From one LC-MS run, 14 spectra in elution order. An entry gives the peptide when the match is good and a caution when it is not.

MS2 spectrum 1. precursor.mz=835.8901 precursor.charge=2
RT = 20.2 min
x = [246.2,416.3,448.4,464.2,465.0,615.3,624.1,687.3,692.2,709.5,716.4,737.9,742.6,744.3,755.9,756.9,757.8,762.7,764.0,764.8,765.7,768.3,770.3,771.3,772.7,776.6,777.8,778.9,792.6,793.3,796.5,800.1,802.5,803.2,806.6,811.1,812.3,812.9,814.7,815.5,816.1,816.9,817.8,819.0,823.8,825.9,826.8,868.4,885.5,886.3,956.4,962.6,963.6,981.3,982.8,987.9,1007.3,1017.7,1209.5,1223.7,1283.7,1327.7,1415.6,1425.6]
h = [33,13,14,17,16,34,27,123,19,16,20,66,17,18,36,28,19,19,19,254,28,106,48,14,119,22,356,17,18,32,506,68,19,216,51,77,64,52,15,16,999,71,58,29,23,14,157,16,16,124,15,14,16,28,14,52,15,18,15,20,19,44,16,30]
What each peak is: y2 +AR (246.2); y7 (687.3); b4 (615.3); b5 +T (716.4); b10 (1223.7); b12 +SD (1425.6); b7-H3PO4 (886.3); b12-H3PO4 (1327.7); parent-H2O²⁺ (826.8)
Suggested sequence: [TMT6plex]-WGAATTS[Phospho]PAASDAR
Certainty: fairly high, 90%
Other possibilities: -
Modified residues: a TMT 6/10/11-plex tag on the N-terminus and phosphorylation on S7
Calculated mass: 1669.7664 Da
Bond coverage: 5 of 13
Measured neutral mass: 1669.766 Da
Order not fixed by the main ion series: W1-A4, T6-S7, P8-A10, S11-D12, A13-R14

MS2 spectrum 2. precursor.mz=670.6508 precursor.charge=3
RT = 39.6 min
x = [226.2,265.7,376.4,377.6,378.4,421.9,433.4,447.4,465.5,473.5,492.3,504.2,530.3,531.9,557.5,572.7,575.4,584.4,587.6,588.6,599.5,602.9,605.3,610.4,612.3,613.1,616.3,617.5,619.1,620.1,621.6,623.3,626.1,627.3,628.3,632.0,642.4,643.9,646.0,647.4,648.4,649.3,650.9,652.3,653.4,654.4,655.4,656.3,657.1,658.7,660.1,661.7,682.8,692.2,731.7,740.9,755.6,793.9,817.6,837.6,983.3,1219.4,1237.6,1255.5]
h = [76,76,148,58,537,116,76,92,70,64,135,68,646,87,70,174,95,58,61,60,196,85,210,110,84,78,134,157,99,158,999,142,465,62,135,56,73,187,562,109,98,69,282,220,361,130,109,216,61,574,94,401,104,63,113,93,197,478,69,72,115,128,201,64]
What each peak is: y1 +K[TMT6plex] (376.4); y2 +G (433.4); y3 +P (530.3); y4 +Q (658.7); y5 +P (755.6); y5²⁺ (378.4); y6²⁺ +S (421.9); y7²⁺ +S (465.5); y9²⁺ +S[Phospho]I (605.3); b3 +[TMT6plex]-AMS[Phospho] (599.5); b9 (1255.5); b7-H3PO4²⁺ (492.3); b9-H2O (1237.6); b11-H3PO4²⁺ (692.2); b9²⁺ or b10-H3PO4²⁺ (628.3)
Suggested sequence: [TMT6plex]-AMS[Phospho]TTS[Phospho]ISSPQPGK[TMT6plex]
Certainty: low, 40%
Other possibilities: [TMT6plex]-AMSTT[Phospho]S[Phospho]ISSPQPGK[TMT6plex] (very low, 25%); [TMT6plex]-AMST[Phospho]TS[Phospho]ISSPQPGK[TMT6plex] (very low, 10%); [TMT6plex]-AMS[Phospho]TT[Phospho]SISSPQPGK[TMT6plex] (very low, 5%)
The peaks do not settle the modification site.
Measured neutral mass: 2008.931 Da

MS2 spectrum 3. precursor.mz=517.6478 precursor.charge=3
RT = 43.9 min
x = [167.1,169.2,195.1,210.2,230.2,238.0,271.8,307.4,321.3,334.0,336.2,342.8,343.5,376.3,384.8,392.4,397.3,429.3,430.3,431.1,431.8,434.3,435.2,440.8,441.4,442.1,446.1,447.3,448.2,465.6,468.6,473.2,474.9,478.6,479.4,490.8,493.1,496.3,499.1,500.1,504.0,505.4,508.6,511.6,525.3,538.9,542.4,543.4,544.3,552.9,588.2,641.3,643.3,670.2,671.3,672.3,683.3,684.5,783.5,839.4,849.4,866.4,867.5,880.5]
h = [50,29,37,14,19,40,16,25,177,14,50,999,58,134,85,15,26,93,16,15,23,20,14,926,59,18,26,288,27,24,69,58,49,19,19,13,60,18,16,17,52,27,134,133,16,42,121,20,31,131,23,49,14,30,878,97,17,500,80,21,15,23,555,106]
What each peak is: y1 +K[TMT6plex] (376.3); y2 +A (447.3); y6 (783.5); b6²⁺ (552.9); y2-H2O (429.3); b6-H3PO4²⁺ (504.0); parent-H2O³⁺ (511.6); y2-H2O iso1 (430.3); y2 iso1 (448.2)
Suggested sequence: [TMT6plex]-K[TMT6plex]T[Phospho]PAAPAK[TMT6plex]
Certainty: medium, 70%
Other possibilities: [TMT6plex]-K[TMT6plex]PS[Phospho]RPAK[TMT6plex] (very low, 20%)
More than one peptide fits the precursor and some of the fragments.
Measured neutral mass: 1549.922 Da

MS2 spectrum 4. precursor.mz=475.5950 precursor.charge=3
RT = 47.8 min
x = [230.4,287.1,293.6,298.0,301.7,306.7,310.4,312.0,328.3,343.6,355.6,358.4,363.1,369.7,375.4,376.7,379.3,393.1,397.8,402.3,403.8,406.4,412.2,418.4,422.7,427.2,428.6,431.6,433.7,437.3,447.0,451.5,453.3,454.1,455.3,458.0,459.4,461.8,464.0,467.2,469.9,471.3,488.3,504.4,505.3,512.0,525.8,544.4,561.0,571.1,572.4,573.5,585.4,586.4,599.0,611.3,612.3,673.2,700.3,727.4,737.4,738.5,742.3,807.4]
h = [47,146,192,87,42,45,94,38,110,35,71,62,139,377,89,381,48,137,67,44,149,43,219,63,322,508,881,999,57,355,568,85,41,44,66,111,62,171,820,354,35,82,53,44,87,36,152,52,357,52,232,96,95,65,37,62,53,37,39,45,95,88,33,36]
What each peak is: y3 +TVR (375.4); y4 +I (488.3); y5 +P (585.4); y5²⁺ (293.6); y6²⁺ +S[Phospho] (376.7); y7²⁺ +T (427.2); b2 +[TMT6plex]-QI (471.3); b3 +T (572.4); b2-H2O (453.3); a3 (544.4); b3 iso1 (573.5)
Suggested sequence: [TMT6plex]-QITTS[Phospho]PITVR
Certainty: low, 60%
Other possibilities: [TMT6plex]-QITT[Phospho]SPITVR (very low, 35%)
The peaks do not settle the modification site.
Measured neutral mass: 1423.763 Da

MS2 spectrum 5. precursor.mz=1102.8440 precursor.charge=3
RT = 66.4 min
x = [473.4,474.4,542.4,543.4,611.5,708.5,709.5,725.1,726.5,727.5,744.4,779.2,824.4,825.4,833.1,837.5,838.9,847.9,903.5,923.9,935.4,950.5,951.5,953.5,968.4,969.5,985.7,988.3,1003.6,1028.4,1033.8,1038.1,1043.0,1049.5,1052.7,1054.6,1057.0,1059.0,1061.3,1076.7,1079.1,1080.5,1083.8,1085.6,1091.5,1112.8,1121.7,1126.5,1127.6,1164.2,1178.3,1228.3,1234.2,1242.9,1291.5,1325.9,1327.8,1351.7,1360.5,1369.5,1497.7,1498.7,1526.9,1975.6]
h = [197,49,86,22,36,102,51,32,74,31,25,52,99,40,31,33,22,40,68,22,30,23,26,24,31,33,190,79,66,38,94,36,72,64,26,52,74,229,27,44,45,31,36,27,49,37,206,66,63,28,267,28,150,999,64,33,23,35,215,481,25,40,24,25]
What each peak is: y2 +PK[TMT6plex] (473.4); y5 +PSS[Phospho] (824.4); y6 +E (953.5); y21²⁺ (1327.8); b9 (1126.5); b12 +LEE (1497.7); y3-H3PO4 (542.4); y5-H3PO4 (726.5); y6-H2O (935.4); y7-H3PO4 (968.4); y7-NH3 (1049.5); y15-H3PO4²⁺ (985.7); b11-NH3 (1351.7); y2 iso1 (474.4); y3-H3PO4 iso1 (543.4); y5 iso1 (825.4)
Suggested sequence: [TMT6plex]-TAHNSEAADLEESFNEHELEPSS[Phospho]PK[TMT6plex]
Certainty: fairly high, 90%
Other possibilities: [TMT6plex]-TAHNSEAADLEESFNEHELEPS[Phospho]SPK[TMT6plex] (very low, 5%)
The peaks do not settle the modification site.
Modified residues: a TMT 6/10/11-plex tag on the N-terminus, phosphorylation on S23 and a TMT 6/10/11-plex tag on K25
Calculated mass: 3305.5131 Da
Bond coverage: 6 of 24
Measured neutral mass: 3305.510 Da
Order not fixed by the main ion series: T1-N4, S5-D9, L10-E12, S13-L19, P21-S23, P24-K25

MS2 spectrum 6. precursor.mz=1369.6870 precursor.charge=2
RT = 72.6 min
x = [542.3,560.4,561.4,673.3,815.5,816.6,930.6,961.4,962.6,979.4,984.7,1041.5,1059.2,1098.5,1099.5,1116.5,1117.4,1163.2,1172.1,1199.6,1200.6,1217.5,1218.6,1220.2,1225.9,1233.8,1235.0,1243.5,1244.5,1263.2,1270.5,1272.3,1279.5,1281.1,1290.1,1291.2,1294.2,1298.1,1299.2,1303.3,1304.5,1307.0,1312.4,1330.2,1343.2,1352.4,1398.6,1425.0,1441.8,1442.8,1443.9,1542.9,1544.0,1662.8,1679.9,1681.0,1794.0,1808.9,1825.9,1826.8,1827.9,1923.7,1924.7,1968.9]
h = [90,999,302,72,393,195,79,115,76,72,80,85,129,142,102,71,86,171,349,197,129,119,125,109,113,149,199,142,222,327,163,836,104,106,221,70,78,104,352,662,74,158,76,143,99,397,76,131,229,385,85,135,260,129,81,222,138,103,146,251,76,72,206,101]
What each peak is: y3 +PSK[TMT6plex] (560.4); y4 +I (673.3); y6 +AA (815.5); y7 +D (930.6); y10 +PSE (1243.5); y12 +PT (1441.8); y13 +T (1542.9); b14 (1808.9); b15 +D (1923.7); y3-H2O (542.3); b7-H3PO4 (961.4); b8-H3PO4 (1098.5); b9-H3PO4 (1199.6); b9-H2O (1279.5); b15-H3PO4 (1825.9); b17-H3PO4²⁺ (984.7); b7-H2O or y8-H2O (1041.5); y14-NH3 or b13-NH3 (1662.8); y14 or b13 (1679.9); y3 iso1 (561.4); y6 iso1 (816.6); b8-H3PO4 iso1 (1099.5); b9-H3PO4 iso1 (1200.6)
Suggested sequence: [TMT6plex]-S[Phospho]PSTTYLHTPTPSEDAAIPSK[TMT6plex]
Certainty: low, 50%
Other possibilities: [TMT6plex]-SPS[Phospho]TTYLHTPTPSEDAAIPSK[TMT6plex] (very low, 15%); [TMT6plex]-SPST[Phospho]TYLHTPTPSEDAAIPSK[TMT6plex] (very low, 10%); [TMT6plex]-SPSTT[Phospho]YLHTPTPSEDAAIPSK[TMT6plex] (very low, 10%)
The peaks do not settle the modification site.
Measured neutral mass: 2737.359 Da

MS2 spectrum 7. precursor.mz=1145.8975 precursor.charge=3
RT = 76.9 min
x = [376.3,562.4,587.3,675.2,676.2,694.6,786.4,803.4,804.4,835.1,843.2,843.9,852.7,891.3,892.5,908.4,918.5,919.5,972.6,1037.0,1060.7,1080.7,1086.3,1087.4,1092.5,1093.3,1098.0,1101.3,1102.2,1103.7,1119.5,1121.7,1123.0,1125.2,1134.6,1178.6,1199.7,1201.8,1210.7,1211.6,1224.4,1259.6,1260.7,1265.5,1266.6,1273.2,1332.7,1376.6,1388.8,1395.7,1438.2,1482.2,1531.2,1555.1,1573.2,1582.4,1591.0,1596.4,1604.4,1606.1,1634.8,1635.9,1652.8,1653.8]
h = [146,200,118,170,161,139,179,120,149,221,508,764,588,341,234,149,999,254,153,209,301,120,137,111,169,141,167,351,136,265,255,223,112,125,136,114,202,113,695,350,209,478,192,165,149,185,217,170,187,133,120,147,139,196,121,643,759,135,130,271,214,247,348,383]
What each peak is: y1 +K[TMT6plex] (376.3); y2 +W (562.4); y4 +EL (804.4); y5 +S (891.3); y8 +ASE (1178.6); y9 +S (1265.5); y12 +EEE (1652.8); y19²⁺ (1259.6); b1 +[TMT6plex]-K[TMT6plex] (587.3); b3 +SE (803.4); b4 +D (918.5); b8²⁺ (694.6); b10²⁺ +NS[Phospho] (835.1); b14²⁺ (1086.3); b18²⁺ (1273.2); y19-H3PO4²⁺ (1210.7); b11-H3PO4²⁺ (843.9); b13-H3PO4²⁺ (972.6); b14-H3PO4²⁺ (1037.0); b15-H3PO4²⁺ (1080.7); b17-H2O²⁺ (1199.7); b18-H3PO4²⁺ (1224.4); b21-H3PO4²⁺ (1388.8); b4 iso1 (919.5); y9 iso1 (1266.6); y12 iso1 (1653.8)
Suggested sequence: [TMT6plex]-K[TMT6plex]SEDSLLRNS[Phospho]DEEESASESELWK[TMT6plex]
Certainty: fairly high, 90%
Other possibilities: [TMT6plex]-K[TMT6plex]SEDS[Phospho]LLRNSDEEESASESELWK[TMT6plex] (very low, 5%)
The peaks do not settle the modification site.
Modified residues: a TMT 6/10/11-plex tag on the N-terminus, a TMT 6/10/11-plex tag on K1, phosphorylation on S10 and a TMT 6/10/11-plex tag on K23
Calculated mass: 3434.6699 Da
Bond coverage: 12 of 22
Measured neutral mass: 3434.671 Da
Order not fixed by the main ion series: S2-E3, S5-R8, N9-S10, A16-E18, E20-L21

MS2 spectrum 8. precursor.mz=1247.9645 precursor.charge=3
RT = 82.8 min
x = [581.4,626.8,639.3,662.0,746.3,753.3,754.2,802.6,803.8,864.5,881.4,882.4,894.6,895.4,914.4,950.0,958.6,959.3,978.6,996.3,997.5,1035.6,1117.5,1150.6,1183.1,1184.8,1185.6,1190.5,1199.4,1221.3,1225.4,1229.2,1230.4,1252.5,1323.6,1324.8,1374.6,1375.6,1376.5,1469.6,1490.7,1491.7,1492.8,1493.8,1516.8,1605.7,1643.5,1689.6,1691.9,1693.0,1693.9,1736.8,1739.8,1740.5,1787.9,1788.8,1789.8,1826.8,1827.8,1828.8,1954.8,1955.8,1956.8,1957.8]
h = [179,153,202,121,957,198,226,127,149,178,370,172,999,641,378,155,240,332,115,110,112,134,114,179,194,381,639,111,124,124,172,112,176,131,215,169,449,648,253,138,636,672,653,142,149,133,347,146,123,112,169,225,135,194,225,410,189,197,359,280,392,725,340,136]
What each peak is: y6 (753.3); y7 +Q (881.4); y12²⁺ (662.0); y14 +PA (1490.7); y14²⁺ (746.3); y15²⁺ +L (802.6); y17 +PS (1787.9); y17²⁺ (894.6); y18²⁺ +Q (958.6); y22²⁺ (1184.8); b10 (1374.6); b14 (1826.8); b6-NH3 (914.4); b8-H3PO4 (1035.6); b4-H3PO4 or y5-NH3 (639.3); y7 iso1 (882.4); y14 iso1 (1491.7)
Suggested sequence: [TMT6plex]-QT[Phospho]PTPPTTQLPQQVQPSLPAAPSADQPQQQPR
Certainty: low, 45%
Other possibilities: [TMT6plex]-QTPT[Phospho]PPTTQLPQQVQPSLPAAPSADQPQQQPR (low, 40%)
The peaks do not settle the modification site.
Measured neutral mass: 3740.872 Da

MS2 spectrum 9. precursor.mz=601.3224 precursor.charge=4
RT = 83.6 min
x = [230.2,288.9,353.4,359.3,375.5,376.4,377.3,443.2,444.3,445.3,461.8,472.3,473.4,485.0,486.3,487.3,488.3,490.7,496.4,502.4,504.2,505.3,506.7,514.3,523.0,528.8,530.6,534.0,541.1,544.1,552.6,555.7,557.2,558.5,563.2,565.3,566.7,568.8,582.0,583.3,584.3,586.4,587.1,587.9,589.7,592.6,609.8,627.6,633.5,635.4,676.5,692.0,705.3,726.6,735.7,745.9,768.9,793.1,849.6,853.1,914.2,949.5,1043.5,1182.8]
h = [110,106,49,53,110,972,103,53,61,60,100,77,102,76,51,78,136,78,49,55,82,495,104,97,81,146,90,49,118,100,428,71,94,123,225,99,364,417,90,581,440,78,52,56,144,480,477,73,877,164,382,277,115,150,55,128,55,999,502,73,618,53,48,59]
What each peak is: y1 +K[TMT6plex] (376.4); y2 +E (505.3); y3²⁺ +A (288.9); y4 +E (705.3); y4²⁺ (353.4); b7²⁺ (635.4); b8²⁺ +L (692.0); b9²⁺ +S (735.7); b10²⁺ +D (793.1); b11²⁺ +L (849.6); b12²⁺ +E (914.2); b13²⁺ +A (949.5); y2-H2O (487.3); y2-NH3 (488.3); b5-H3PO4²⁺ (472.3); b6-H3PO4²⁺ (528.8); b7-H3PO4²⁺ (586.4); b9-H2O²⁺ (726.6); y8-H2O²⁺ or y3-H2O (558.5); y1 iso1 (377.3)
Suggested sequence: [TMT6plex]-EK[TMT6plex]GS[Phospho]TLDLSDLEAEK[TMT6plex]
Certainty: low, 55%
Other possibilities: [TMT6plex]-EK[TMT6plex]GST[Phospho]LDLSDLEAEK[TMT6plex] (low, 45%)
The peaks do not settle the modification site.
Measured neutral mass: 2401.260 Da

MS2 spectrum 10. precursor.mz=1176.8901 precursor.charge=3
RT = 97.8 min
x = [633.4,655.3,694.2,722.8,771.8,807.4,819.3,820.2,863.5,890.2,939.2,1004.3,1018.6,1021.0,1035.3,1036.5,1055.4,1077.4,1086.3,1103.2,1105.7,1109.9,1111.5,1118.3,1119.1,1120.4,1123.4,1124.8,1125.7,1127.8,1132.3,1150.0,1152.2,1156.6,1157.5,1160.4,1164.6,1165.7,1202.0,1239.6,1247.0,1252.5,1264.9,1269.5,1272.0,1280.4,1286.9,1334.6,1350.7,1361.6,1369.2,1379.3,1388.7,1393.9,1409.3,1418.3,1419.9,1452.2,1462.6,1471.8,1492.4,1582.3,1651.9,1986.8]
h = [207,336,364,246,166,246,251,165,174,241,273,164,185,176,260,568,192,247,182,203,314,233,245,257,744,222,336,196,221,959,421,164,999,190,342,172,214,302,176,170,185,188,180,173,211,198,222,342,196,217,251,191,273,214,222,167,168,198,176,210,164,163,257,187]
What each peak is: y5 (694.2); y6 +L (807.4); y8 +TQ (1036.5); y9 +E (1165.7); y11 +DI (1393.9); y13 +EE (1651.9); y16 +YGD (1986.8); y23²⁺ (1388.7); b11²⁺ (771.8); b14²⁺ +YGD (939.2); b15²⁺ +E (1004.3); b19²⁺ (1247.0); b21²⁺ +TQ (1361.6); b22²⁺ +L (1418.3); y8-H2O (1018.6); b4-H3PO4 (655.3); b11-H3PO4²⁺ (722.8); b14-H3PO4²⁺ (890.2); b22-H3PO4²⁺ (1369.2); b22-H2O²⁺ (1409.3)
Suggested sequence: [TMT6plex]-RS[Phospho]SLPSFETLDYGDEEDIETQLSSSGK[TMT6plex]
Certainty: very low, 30%
Other possibilities: [TMT6plex]-RSS[Phospho]LPSFETLDYGDEEDIETQLSSSGK[TMT6plex] (very low, 30%); [TMT6plex]-RSSLPS[Phospho]FETLDYGDEEDIETQLSSSGK[TMT6plex] (very low, 15%); [TMT6plex]-RSSLPSFET[Phospho]LDYGDEEDIETQLSSSGK[TMT6plex] (very low, 10%)
The peaks do not settle the modification site.
Measured neutral mass: 3527.648 Da

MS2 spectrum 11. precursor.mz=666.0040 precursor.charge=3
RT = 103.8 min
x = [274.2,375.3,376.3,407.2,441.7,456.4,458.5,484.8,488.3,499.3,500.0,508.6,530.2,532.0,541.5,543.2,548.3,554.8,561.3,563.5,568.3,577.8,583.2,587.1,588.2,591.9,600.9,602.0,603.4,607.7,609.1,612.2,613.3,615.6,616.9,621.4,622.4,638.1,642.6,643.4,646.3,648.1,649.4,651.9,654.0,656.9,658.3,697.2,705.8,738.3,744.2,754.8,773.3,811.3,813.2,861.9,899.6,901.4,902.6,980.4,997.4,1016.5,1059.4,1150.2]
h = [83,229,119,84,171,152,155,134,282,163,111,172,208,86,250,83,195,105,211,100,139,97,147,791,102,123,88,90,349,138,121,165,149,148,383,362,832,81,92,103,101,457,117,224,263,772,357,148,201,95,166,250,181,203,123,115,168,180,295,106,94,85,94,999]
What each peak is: y2 +VR (274.2); y3 +T (375.3); y4 +L (488.3); y5 +D (603.4); y7²⁺ +PL (407.2); y8 +S[Phospho] (980.4); y9²⁺ +D (548.3); y10²⁺ +Q (612.2); b2 +[TMT6plex]-LL (456.4); b3 +M (587.1); b4 +A (658.3); b5 +D (773.3); b6 +Q (901.4); b7 +D (1016.5); b11²⁺ (754.8); b12²⁺ +L (811.3); b13²⁺ +T (861.9); b8-H3PO4²⁺ (543.2); b9-H3PO4²⁺ (591.9); b10-H3PO4²⁺ (648.1); b14-H2O²⁺ (902.6); b11-H3PO4²⁺ or y12²⁺ (705.8); y7 or b13-H3PO4²⁺ (813.2); b3 iso1 (588.2)
Suggested sequence: [TMT6plex]-LLMADQDS[Phospho]PLDLTVR
Certainty: high, 99%
Other possibilities: -
Modified residues: a TMT 6/10/11-plex tag on the N-terminus and phosphorylation on S8
Calculated mass: 1994.9951 Da
Bond coverage: 11 of 14
Measured neutral mass: 1994.990 Da
Order not fixed by the main ion series: L1-L2, P9-L10, V14-R15

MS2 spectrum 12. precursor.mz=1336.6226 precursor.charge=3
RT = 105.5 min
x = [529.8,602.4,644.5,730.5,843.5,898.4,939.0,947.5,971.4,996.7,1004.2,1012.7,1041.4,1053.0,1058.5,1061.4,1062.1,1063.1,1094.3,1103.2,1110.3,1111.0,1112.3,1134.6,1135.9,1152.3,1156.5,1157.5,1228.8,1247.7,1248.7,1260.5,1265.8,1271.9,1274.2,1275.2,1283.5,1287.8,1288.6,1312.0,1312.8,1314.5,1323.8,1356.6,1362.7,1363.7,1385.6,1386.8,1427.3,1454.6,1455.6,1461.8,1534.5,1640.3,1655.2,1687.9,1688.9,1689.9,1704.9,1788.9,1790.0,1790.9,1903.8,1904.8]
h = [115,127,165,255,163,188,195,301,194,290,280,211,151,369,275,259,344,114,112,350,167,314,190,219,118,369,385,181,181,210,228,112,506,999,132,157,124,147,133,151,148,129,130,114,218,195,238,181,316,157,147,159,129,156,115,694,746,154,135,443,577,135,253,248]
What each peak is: y5 (602.4); y7 +LQ (843.5); y8 +Q (971.4); y9 +Y (1134.6); y10 +L (1247.7); y11 +D (1362.7); y12 +V (1461.8); y14 +PE (1687.9); y15 +T (1788.9); y16 +D (1903.8); y21²⁺ (1228.8); y22²⁺ +S[Phospho] (1312.0); b5 (1041.4); b6 +D (1156.5); b9 +GGD (1385.6); b13²⁺ (939.0); b14²⁺ +D (996.7); b15²⁺ +I (1053.0); b19²⁺ (1274.2); b20²⁺ +V (1323.8); b6-H3PO4²⁺ (529.8); b10-H3PO4 (1454.6); b10-H2O (1534.5); b14-H3PO4²⁺ (947.5); b15-H3PO4²⁺ (1004.2); b16-H3PO4²⁺ (1061.4); b17-H3PO4²⁺ (1112.3); b20-H2O²⁺ (1314.5); b26-H3PO4²⁺ (1655.2); a4 (898.4); b2 or b9-H3PO4²⁺ (644.5); b6 iso1 (1157.5); y11 iso1 (1363.7); b10-H3PO4 iso1 (1455.6); y14 iso1 (1688.9); y15 iso1 (1790.0); y16 iso1 (1904.8)
Suggested sequence: [TMT6plex]-K[TMT6plex]GS[Phospho]DDDGGDS[Phospho]PVQDIDTPEVDLYQLQVNTLR
Certainty: high, 99%
Other possibilities: -
Modified residues: a TMT 6/10/11-plex tag on the N-terminus, a TMT 6/10/11-plex tag on K1, phosphorylation on S3 and phosphorylation on S10
Calculated mass: 4006.8492 Da
Bond coverage: 16 of 30
Measured neutral mass: 4006.846 Da
Order not fixed by the main ion series: K1-D5, G7-D9, P11-Q13, P18-E19, L25-Q26, V27-R31

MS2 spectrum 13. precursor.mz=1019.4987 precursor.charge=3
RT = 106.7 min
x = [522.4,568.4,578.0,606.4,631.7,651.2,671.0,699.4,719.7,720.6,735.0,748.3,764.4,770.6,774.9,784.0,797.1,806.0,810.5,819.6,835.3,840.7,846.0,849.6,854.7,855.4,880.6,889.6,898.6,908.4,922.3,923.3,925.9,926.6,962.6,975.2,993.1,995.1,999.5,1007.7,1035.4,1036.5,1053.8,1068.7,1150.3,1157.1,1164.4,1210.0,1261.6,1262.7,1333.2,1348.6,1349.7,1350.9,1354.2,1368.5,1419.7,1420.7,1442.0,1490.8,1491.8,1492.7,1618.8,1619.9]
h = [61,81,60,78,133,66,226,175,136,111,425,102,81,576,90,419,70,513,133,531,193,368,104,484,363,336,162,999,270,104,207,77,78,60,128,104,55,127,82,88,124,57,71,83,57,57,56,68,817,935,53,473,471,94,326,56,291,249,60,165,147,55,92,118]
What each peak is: y4 (522.4); y5 +E (651.2); y6 +L (764.4); y7 +A (835.3); y8 +S (922.3); y9 +L (1035.4); y11 +PE (1261.6); y12 +S (1348.6); y13 +A (1419.7); y14 +A (1490.8); y16 +GA (1618.8); b5 (908.4); b11²⁺ (719.7); b12²⁺ +G (748.3); b13²⁺ +A (784.0); b14²⁺ +A (819.6); b15²⁺ +A (854.7); b16²⁺ +S (898.6); b25²⁺ (1368.5); b26²⁺ +F (1442.0); b3-H3PO4 (568.4); b9-H3PO4²⁺ (578.0); b10-H3PO4²⁺ (606.4); b11-H3PO4²⁺ (671.0); b12-H3PO4²⁺ (699.4); b13-H3PO4²⁺ (735.0); b13-H2O²⁺ (774.9); b14-H3PO4²⁺ (770.6); b15-H3PO4²⁺ (806.0); b15-H2O²⁺ (846.0); b16-H3PO4²⁺ (849.6); b16-H2O²⁺ (889.6); b18-H3PO4²⁺ (962.6); y8 iso1 (923.3); y9 iso1 (1036.5); y12 iso1 (1349.7); y13 iso1 (1420.7); y14 iso1 (1491.8)
Suggested sequence: [TMT6plex]-RLS[Phospho]LESEGAGEGAAASPELSALEEAFR
Certainty: medium, 75%
Other possibilities: [TMT6plex]-RLSLES[Phospho]EGAGEGAAASPELSALEEAFR (very low, 25%)
The peaks do not settle the modification site.
Measured neutral mass: 3055.474 Da

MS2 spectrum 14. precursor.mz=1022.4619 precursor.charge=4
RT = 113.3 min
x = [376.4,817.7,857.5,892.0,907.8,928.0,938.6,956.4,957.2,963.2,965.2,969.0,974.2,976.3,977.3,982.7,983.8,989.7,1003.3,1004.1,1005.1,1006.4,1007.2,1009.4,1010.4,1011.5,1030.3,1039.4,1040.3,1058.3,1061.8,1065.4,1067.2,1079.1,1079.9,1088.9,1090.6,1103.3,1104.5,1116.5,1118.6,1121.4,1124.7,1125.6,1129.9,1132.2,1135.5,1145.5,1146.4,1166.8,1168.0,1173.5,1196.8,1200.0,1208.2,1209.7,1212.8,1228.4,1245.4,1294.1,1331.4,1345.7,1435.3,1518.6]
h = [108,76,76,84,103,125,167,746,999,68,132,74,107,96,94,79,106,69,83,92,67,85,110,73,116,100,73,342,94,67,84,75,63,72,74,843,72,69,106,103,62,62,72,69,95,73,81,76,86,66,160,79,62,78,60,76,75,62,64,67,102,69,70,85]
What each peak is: y1 +K[TMT6plex] (376.4); y16²⁺ (956.4); y17²⁺ +V (1006.4); b7 (1090.6); b15²⁺ (1039.4); b16²⁺ +V (1088.9); y9-NH3 (1145.5)
Suggested sequence: [TMT6plex]-VPC[Carbamidomethyl]IEFDDDDYDTDFVPPSPEEIISASSSSS[Phospho]K[TMT6plex]
Certainty: very low, 25%
Other possibilities: [TMT6plex]-VPC[Carbamidomethyl]IEFDDDDYDTDFVPPSPEEIISASSS[Phospho]SSK[TMT6plex] (very low, 20%); [TMT6plex]-VPC[Carbamidomethyl]IEFDDDDYDTDFVPPSPEEIISASSSS[Phospho]SK[TMT6plex] (very low, 15%); [TMT6plex]-VPC[Carbamidomethyl]IEFDDDDYDTDFVPPSPEEIISASS[Phospho]SSSK[TMT6plex] (very low, 10%)
The peaks do not settle the modification site.
Measured neutral mass: 4085.818 Da

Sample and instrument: Sample from Homo sapiens. Recorded for this sample: strain: HEK293T; material: cells; extract: phosphopeptide enrichment (Fe-NTA); fraction: 5. The proteins had been digested by trypsin. The instrument in this experiment was Orbitrap Fusion Lumos; ions were fragmented by CID. Fragment m/z values are accurate only to about 0.5.